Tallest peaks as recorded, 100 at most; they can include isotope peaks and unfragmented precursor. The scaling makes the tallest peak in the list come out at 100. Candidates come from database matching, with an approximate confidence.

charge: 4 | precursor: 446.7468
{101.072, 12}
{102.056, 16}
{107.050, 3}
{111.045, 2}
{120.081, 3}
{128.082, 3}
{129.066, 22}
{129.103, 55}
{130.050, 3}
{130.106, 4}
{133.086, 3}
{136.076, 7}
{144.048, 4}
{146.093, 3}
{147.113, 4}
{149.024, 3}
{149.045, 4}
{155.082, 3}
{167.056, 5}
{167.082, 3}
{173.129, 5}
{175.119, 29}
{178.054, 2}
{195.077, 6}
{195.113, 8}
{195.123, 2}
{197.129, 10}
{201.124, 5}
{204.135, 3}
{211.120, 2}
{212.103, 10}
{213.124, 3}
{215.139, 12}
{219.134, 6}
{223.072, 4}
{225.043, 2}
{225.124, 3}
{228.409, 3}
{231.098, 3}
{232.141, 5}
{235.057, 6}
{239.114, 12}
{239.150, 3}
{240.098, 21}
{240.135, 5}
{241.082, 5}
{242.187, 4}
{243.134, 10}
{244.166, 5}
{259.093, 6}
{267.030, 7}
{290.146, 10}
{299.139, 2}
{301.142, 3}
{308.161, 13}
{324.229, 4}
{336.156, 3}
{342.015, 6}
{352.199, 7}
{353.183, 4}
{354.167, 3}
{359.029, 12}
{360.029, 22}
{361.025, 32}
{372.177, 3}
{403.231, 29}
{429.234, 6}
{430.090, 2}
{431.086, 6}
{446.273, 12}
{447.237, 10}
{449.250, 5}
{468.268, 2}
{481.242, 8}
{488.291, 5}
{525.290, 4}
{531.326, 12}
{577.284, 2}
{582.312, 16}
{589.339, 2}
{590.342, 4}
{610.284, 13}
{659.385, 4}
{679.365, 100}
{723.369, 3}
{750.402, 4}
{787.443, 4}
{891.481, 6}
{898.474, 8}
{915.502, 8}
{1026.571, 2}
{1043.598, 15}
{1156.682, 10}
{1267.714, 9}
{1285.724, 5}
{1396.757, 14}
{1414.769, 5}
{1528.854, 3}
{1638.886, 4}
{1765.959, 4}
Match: QQLEELKQQQKLDR
Match probability: 0.99
Precursor mass error: -0.4 ppm
Intensity explained: 33%
Bond coverage: 11 of 13
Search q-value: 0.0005
From protein: Guanine nucleotide-binding protein-like 3 (Gnl3, Q8CI11)
Measured neutral mass: 1782.958 Da
Residues whose order the peaks leave open: Q1-L3
Fragment matches:
101.072  a1
102.056  immonium E
175.119  y1
239.114  b2-H2O
240.098  b2-NH3
290.146  y2
352.199  b3-H2O
353.183  b3-NH3
354.167  int LEE-H2O
372.177  int LEE
403.231  y3
449.250  y7-H2O(2+)
481.242  b4-H2O
531.326  y4
610.284  b5-H2O
659.385  y5
723.369  b6-H2O
787.443  y6
898.474  y7-NH3
915.502  y7
1026.571  y8-NH3
1043.598  y8
1156.682  y9
1267.714  y10-H2O
1285.724  y10
1396.757  y11-H2O
1414.769  y11
1638.886  y13-NH3

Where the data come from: Material from Mus musculus was analysed. Cleaved with trypsin. MS/MS acquired on Q Exactive HF. Fragment peaks have been charge-reduced to 1+ wherever their charge could be determined.